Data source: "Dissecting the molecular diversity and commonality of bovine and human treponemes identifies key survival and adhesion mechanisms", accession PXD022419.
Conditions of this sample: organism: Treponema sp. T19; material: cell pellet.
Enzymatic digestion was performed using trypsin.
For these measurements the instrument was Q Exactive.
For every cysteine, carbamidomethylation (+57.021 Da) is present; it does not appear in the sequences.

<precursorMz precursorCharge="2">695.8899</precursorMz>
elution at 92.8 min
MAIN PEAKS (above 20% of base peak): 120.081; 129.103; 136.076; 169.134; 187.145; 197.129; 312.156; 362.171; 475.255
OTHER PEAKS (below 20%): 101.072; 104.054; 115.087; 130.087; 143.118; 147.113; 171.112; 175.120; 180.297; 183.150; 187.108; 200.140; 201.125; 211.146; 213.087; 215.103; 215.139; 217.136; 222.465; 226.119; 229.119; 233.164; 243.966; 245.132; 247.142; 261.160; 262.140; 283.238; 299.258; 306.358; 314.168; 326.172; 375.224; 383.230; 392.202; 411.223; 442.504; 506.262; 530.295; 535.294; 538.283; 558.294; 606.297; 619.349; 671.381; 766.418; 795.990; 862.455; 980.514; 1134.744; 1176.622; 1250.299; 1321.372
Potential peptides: {"TIPVDVFLMIDK": "99%"}
Mods: none
Formula: C65H107N13O18S
Calculated monoisotopic mass: 1389.7578 Da
Share of listed intensity explained: 52%
Backbone bonds with an ion: 8 of 11
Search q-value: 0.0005
Neutral mass: 1389.765 Da
Order not shown by the fragments: T1-I2, P3-V4, D5-V6
Ions assigned: 147.113 (y1); 262.140 (y2); 375.224 (y3); 506.262 (y4); 619.349 (y5); 766.418 (y6); 980.514 (y8); 215.139 (b2); 129.103 (y1-H2O); 130.087 (y1-NH3); 197.129 (b2-H2O); 187.145 (a2); 312.156 (int(PVD)); 362.171 (int(DVF)); 392.202 (int(FLM)); 411.223 (int(PVDV)); 475.255 (int(DVFL)); 558.294 (int(PVDVF)); 671.381 (int(PVDVFL)); 104.054 (M immonium); 120.081 (F immonium)